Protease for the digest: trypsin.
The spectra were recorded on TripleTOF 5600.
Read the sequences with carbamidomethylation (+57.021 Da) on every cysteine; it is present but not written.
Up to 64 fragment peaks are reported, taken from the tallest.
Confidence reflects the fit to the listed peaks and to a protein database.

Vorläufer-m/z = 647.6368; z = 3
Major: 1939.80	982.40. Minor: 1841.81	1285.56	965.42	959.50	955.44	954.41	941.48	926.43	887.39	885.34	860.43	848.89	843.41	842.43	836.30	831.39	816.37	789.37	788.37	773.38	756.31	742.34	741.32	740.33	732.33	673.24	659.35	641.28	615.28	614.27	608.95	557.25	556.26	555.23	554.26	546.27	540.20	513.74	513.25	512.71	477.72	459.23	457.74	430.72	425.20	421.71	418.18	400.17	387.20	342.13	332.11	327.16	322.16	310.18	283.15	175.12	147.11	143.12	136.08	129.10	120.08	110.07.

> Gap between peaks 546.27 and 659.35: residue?
A residue mass of 113.08, that of leucine or isoleucine (L/I), matches the observed gap of 113.08.

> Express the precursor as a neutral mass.
Neutral mass: 1939.889 Da; formula: (m/z − 1.00728) × 3.

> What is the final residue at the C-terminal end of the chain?
Lysine, symbol K.

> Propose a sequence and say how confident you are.
KLGCSINSVPEDSEDYK (0.99)

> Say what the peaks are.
{"129.10": "y1-18", "136.08": "Imm-Y", "147.11": "y1", "310.18": "y2", "332.11": "internal EDS", "387.20": "b7^2+", "421.71": "b8-18^2+", "425.20": "y3", "430.72": "b8^2+", "459.23": "b4", "546.27": "b5", "641.28": "y5", "659.35": "b6", "673.24": "internal PEDSED", "756.31": "y6", "773.38": "b7", "816.37": "b15^2+", "842.43": "b8-18", "843.41": "b8-17", "860.43": "b8", "885.34": "y7", "941.48": "b9-18", "959.50": "b9", "982.40": "y8"}

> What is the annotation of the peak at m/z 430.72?
The peak at m/z 430.72 is b8^2+: the first 8 residues (KLGCSINS), charge 2+.

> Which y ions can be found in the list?
y1, y2, y3, y5, y6, y7 and y8.

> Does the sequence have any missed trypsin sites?
The sequence shows 1: after K1.